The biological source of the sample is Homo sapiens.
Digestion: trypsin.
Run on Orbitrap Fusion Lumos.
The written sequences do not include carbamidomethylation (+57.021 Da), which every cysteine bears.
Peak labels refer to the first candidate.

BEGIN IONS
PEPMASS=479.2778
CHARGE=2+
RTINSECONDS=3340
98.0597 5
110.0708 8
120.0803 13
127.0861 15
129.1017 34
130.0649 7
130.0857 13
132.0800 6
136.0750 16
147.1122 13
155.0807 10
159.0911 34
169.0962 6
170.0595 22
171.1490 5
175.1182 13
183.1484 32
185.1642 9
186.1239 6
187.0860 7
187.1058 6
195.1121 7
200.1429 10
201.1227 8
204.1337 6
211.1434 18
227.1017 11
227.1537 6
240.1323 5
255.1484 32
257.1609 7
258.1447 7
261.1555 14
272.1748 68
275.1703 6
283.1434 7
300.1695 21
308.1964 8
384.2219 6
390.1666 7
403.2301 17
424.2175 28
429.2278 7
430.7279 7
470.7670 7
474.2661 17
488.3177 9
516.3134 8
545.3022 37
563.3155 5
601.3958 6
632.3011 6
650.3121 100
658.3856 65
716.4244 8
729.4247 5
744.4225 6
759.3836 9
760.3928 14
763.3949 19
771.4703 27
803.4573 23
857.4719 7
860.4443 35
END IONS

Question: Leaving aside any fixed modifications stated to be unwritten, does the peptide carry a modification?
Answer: Nope.

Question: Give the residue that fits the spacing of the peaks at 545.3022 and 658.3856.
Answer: The match is leucine or isoleucine (L/I): gap 113.0834, residue mass 113.0841.

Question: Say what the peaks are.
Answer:
  129.10 y_1-H2O
  130.09 y_1-NH3
  147.11 y_1
  159.09 imm W
  257.16 y_2-H2O
  258.14 y_2-NH3
  272.17 a_2
  275.17 y_2
  300.17 b_2
  403.23 y_4
  470.77 precursor-NH3(2+)
  474.27 y_5
  545.30 y_6
  658.39 y_7
  771.47 y_8

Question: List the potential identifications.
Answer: WLLAAGAQK (confident, 99%)